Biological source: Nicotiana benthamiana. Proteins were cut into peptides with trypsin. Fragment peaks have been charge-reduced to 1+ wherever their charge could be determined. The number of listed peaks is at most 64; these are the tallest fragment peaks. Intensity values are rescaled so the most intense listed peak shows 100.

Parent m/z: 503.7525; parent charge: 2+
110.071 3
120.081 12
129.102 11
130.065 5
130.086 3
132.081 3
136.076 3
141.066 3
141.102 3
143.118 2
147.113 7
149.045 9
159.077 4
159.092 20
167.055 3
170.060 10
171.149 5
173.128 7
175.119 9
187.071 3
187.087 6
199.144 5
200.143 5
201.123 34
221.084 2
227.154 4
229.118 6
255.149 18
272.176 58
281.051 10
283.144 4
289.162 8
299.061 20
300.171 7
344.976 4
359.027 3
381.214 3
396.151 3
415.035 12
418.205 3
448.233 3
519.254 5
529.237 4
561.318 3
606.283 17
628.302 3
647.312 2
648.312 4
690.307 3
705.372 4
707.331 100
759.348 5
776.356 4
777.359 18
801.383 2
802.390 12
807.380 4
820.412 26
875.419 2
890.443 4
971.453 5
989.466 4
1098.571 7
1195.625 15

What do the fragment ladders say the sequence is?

Precursor neutral mass is 1005.490 Da (m/z 503.7525, charge state 2+).

y series | from C-terminus | start H2O + H+ (19.018):
y1 175.119: +156.101 = R
y2 289.162: +114.043 = N
y3 418.205: +129.043 = E
y4 519.254: +101.049 = T
y5 606.283: +87.029 = S
y6 707.331: +101.048 = T
y7 820.412: +113.081 = L/I
Last y -> MH+ (whole peptide): 186.09 = W

WITSTENR matches; calculated mass 1005.488 Da. Caveat: nothing in these steps tells L from I.

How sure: almost certain, 99%
Interpreted peaks: 707.331 is y6, 272.176 is a2, 820.412 is y7, 159.092 is Imm-W, 606.283 is y5, 175.119 is y1, 289.162 is y2, 300.171 is b2, 519.254 is y4, 690.307 is y6-NH3, 418.205 is y3